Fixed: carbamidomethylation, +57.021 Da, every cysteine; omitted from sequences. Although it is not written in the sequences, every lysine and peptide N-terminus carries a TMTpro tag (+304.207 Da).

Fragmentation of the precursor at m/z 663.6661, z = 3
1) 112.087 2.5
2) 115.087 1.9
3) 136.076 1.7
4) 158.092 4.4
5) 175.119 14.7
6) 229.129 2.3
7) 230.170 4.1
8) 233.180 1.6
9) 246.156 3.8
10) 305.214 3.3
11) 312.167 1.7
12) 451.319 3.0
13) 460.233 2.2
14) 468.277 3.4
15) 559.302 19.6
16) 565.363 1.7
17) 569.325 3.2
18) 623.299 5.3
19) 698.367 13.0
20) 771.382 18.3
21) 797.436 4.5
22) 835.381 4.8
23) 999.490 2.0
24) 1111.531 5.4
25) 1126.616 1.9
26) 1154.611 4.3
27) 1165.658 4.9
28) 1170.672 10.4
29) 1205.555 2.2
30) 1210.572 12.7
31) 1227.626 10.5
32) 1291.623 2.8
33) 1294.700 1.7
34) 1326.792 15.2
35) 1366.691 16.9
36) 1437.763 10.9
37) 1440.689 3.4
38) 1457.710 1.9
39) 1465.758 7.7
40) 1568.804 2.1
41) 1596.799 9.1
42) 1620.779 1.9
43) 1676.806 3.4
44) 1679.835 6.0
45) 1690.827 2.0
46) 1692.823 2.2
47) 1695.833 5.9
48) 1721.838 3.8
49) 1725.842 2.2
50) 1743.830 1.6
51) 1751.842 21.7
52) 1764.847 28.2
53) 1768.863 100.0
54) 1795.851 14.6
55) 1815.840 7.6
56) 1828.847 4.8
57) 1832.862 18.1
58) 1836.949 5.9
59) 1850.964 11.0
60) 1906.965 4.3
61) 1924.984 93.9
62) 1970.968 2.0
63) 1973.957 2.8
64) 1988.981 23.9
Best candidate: YTEVSNRPDVMM(ox)AR 60%; else YTEVSNRPDVM(ox)MAR 40%
Same sequence; the site is what is uncertain.
From protein: Nebulette isoform X1 (NEBL, A0A9F2NVJ8); Residues: 172-185; Organism: Python bivittatus
Peak assignments, taking the likeliest candidate: 175.119 y(1); 246.156 y(2); 623.299 y(5); 835.381 y(7); 1291.623 y(11); 468.277 b(1); 569.325 b(2); 698.367 b(3); 797.436 b(4); 1154.611 b(7); 1366.691 b(9); 1465.758 b(10); 1596.799 b(11); 1743.830 b(12); 158.092 y(1)-NH3; 229.129 y(2)-NH3; 460.233 y(4)-CH4SO; 559.302 y(5)-CH4SO; 771.382 y(7)-CH4SO; 1227.626 y(11)-CH4SO; 1457.710 y(13)-CH4SO; 1679.835 b(12)-CH4SO; 1126.616 a(7); 1437.763 a(10); 1568.804 a(11); 1988.981 p; 112.087 R-NH3 immonium; 136.076 Y immonium; 305.214 cleaved tag

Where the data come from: The analysed material came from Python bivittatus. Sample details: material: heart ventricle tissue; mixed: pooled feeding timepoints (TMT multiplex). Enzyme: trypsin. Instrument for these spectra: Q Exactive HF-X. Fragments with a clear isotope pattern were recalculated as singly charged ions.